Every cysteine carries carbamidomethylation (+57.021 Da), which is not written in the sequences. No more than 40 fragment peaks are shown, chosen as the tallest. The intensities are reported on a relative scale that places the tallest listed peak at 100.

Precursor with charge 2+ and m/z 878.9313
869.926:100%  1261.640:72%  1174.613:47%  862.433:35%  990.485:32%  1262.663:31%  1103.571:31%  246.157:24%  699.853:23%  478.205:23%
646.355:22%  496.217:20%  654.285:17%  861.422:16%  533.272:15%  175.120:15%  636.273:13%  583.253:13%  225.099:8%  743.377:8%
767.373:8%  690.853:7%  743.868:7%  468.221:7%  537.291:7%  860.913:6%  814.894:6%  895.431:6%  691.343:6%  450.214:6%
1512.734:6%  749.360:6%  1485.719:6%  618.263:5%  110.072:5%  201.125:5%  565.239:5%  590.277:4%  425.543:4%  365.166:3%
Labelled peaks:
110.07 → imm. H
175.12 → y1
201.13 → int LS
225.10 → int SH
246.16 → y2
468.22 → a5
478.21 → b5-H2O
496.22 → b5
533.27 → y5
565.24 → b6-H2O
583.25 → b6
636.27 → b7-H2O
646.36 → y6
654.29 → b7
690.85 → y13-H2O^2
691.34 → y13-NH3^2
699.85 → y13^2
743.38 → y14^2
749.36 → b8-H2O
767.37 → b8
862.43 → y8
869.93 → precursor-H2O^2
895.43 → b9
990.49 → y9
1103.57 → y10
1174.61 → y11
1261.64 → y12
1485.72 → y14
First choice: EAASHSALQSELSAEAR [0.99]
PTMs: none | Calculated monoisotopic mass: 1755.8388 Da | Explained intensity: 85% | Organism: Homo sapiens

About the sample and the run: The sample was prepared from Homo sapiens. Fragmentation = HCD.